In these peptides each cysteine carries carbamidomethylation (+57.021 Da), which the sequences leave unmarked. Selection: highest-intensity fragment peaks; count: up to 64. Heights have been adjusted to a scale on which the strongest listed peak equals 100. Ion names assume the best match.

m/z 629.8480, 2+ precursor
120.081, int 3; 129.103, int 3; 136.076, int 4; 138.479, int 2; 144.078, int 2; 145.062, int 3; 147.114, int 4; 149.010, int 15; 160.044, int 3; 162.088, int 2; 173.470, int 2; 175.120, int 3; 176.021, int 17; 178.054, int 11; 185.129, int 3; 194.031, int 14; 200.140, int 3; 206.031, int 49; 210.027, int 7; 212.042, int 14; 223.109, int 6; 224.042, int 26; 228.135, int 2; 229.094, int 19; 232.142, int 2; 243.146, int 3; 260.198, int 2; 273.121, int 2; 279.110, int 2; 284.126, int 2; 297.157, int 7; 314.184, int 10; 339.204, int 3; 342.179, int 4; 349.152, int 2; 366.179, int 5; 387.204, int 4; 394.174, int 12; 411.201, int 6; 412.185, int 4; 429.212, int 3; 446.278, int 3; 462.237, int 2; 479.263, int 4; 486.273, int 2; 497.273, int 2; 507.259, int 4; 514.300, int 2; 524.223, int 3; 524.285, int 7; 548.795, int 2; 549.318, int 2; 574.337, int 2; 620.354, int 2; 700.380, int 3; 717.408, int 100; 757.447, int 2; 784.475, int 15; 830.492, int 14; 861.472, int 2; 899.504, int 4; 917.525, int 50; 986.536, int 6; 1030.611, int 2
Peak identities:
ion	m/z
y1	175.120
y2	232.142
y5	549.318
y6	620.354
y7	717.408
y8	830.492
y9	917.525
y10	1030.611
b3	229.094
b4	342.179
b5	429.212
y3-NH3	314.184
y7-NH3	700.380
b5-H2O	411.201
b5-NH3	412.185
b6-H2O	524.285
int(NI-CO)	200.140
int(NI)	228.135
int(PAFA)	387.204
int(PAFAV)	486.273
imm(F)	120.081
Top candidate: GGNISIPAFAVGR
Assignment confidence: 99%
Runners-up: none
Molecular formula: C56H91N17O16 | Error: -1.2 ppm | Intensity explained: 46% | Organism: Kuenenia stuttgartiensis | Observed mass: 1257.681 Da
Probably co-isolated: SGQSDPLQWIK/2 at m/z 629.83, with b2 145.062, y1 147.114, y2 260.198, b3 273.121, y3 446.278, y4 574.337, y6 784.475, y7 899.504, y8 986.536

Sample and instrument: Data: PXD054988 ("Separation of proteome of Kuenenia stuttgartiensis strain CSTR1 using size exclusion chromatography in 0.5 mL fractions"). The sample analysed here came from Candidatus Kuenenia stuttgartensis. The sample: run type: fraction series; strain: CSTR1; material: cell extract; extract: size exclusion fraction F4 (0.5 mL); fraction: F4. The proteins had been digested by trypsin. The peptide ions were fragmented by HCD; the mass spectrometer was Orbitrap Fusion.